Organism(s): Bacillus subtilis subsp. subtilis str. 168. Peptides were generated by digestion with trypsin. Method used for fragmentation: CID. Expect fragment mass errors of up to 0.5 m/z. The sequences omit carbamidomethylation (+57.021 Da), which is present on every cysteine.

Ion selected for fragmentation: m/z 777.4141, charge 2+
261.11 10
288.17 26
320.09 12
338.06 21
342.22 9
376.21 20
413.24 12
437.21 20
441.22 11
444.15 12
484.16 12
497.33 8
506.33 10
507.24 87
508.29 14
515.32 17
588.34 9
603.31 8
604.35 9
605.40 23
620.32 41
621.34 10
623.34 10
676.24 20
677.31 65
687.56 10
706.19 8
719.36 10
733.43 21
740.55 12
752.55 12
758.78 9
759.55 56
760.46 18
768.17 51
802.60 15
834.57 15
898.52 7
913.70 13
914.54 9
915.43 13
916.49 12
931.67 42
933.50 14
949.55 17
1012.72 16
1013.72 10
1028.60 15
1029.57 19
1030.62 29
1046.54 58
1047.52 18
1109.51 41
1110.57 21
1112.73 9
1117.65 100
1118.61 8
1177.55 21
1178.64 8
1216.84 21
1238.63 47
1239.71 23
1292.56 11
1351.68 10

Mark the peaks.
588.34 [y5], 687.56 [y6 +V], 802.60 [y7 +D], 931.67 [y8 +E], 1030.62 [y9 +V], 1117.65 [y10 +S], 1216.84 [y11 +V], 677.31 [y12^2+ +H], 338.06 [b3 +AEH], 437.21 [b4 +V], 623.34 [b6 +SV], 752.55 [b7 +E], 320.09 [b3-H2O], 506.33 [b5-H2O], 605.40 [b6-H2O], 768.17 [precursor-H2O^2+], 1118.61 [y10 iso1]

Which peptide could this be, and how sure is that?
1. AEHVSVEDVNTIIK, 99%

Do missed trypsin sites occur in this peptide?
No site was missed.

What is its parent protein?
Uncharacterized protein YqzD (yqzD, O32022), residues 97 to 110.